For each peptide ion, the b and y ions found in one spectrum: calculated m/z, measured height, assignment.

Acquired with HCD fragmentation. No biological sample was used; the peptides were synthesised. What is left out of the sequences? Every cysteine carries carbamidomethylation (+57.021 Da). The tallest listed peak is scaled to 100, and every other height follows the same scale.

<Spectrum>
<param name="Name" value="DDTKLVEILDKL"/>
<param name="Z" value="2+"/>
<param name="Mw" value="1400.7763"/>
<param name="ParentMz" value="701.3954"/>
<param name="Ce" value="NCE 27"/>
<mz_values>132.102 231.061 260.197 332.109 375.224 457.745 460.204 488.308 535.845 573.288 586.368 601.392 635.848 643.882 672.356 730.435 801.399 829.503 914.483 942.587 1027.567 1070.682 1142.594 1171.730 1270.689</mz_values>
<intensity_values>4 8 49 8 33 2 14 26 16 28 100 17 8 23 33 29 23 35 33 40 24 7 43 2 3</intensity_values>
<ann>"y1" "b2" "y2" "b3" "y3" "b8^2+" "b4" "y4" "y9^2+" "b5" "y10^2+" "y5" "b11^2+" "y11^2+" "b6" "y6" "b7" "y7" "b8" "y8" "b9" "y9" "b10" "y10" "b11"</ann>
</Spectrum>

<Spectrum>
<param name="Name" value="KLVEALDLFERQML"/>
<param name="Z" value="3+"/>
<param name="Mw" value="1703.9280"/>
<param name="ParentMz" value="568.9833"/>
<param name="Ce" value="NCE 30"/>
<mz_values>132.102 242.186 263.142 341.255 385.226 412.210 468.752 470.297 541.334 547.302 654.419 657.874 676.345 721.904 769.445 787.424 823.413 882.529 936.497 1051.524</mz_values>
<intensity_values>50 4 12 10 3 14 6 10 35 26 18 27 81 100 99 39 76 42 9 8</intensity_values>
<ann>"y1" "b2" "y2" "b3" "b7^2+" "y6^2+" "y7^2+" "b4" "b5" "y4" "b6" "b11^2+" "y5" "b12^2+" "b7" "b13^2+" "y6" "b8" "y7" "y8"</ann>
</Spectrum>

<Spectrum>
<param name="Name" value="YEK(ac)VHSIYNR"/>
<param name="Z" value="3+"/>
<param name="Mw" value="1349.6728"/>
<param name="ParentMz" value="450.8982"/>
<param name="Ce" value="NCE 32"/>
<mz_values>175.119 289.162 293.113 350.177 395.204 444.738 452.225 463.219 529.791 562.287 565.309 594.312 652.341 789.400 888.469 899.462</mz_values>
<intensity_values>14 9 10 2 63 14 41 8 60 1 27 51 100 79 31 1</intensity_values>
<ann>"y1" "y2" "b2" "b5^2+" "y6^2+" "y7^2+" "y3" "b3" "y8^2+" "b4" "y4" "y9^2+" "y5" "y6" "y7" "b7"</ann>
</Spectrum>

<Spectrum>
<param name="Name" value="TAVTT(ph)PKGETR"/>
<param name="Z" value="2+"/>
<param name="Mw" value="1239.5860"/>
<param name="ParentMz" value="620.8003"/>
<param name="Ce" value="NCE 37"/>
<mz_values>173.092 175.119 272.160 276.167 344.193 373.208 462.231 534.758 570.276 590.326 687.378</mz_values>
<intensity_values>48 13 22 32 14 5 17 11 6 11 100</intensity_values>
<ann>"b2" "y1" "b3" "y2" "y6^2+" "b4" "y4" "y9^2+" "y10^2+" "y5" "y6"</ann>
</Spectrum>

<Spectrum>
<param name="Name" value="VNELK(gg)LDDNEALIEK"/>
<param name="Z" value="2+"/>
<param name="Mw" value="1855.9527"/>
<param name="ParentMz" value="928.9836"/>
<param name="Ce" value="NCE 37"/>
<mz_values>147.113 214.119 276.155 343.161 389.239 456.245 502.324 573.361 702.403 816.446 931.473 1046.500 1159.584</mz_values>
<intensity_values>27 84 47 100 49 10 24 24 6 10 10 27 32</intensity_values>
<ann>"y1" "b2" "y2" "b3" "y3" "b4" "y4" "y5" "y6" "y7" "y8" "y9" "y10"</ann>
</Spectrum>

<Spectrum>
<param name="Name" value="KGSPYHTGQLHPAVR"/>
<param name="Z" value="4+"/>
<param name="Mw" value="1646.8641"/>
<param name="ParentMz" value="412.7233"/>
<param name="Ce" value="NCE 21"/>
<mz_values>175.119 221.642 274.187 290.172 326.854 335.669 345.224 370.208 372.540 386.193 402.872 410.743 439.254 442.277 458.902 459.246 478.733 488.257 489.778 507.264 533.272 535.275 558.307 579.336 603.804 639.839 688.365 692.420 1069.542</mz_values>
<intensity_values>4 73 3 4 2 14 8 5 15 4 28 2 20 100 2 32 11 12 61 70 14 20 17 7 17 3 5 2 4</intensity_values>
<ann>"y1" "y4^2+" "y2" "y5^2+" "y9^3+" "b6^2+" "y3" "b4" "y10^3+" "b7^2+" "b11^3+" "y7^2+" "y8^2+" "y4" "b13^3+" "y12^3+" "b9^2+" "y13^3+" "y9^2+" "y14^3+" "b5" "b10^2+" "y10^2+" "y5" "b11^2+" "y11^2+" "y12^2+" "y6" "b10"</ann>
</Spectrum>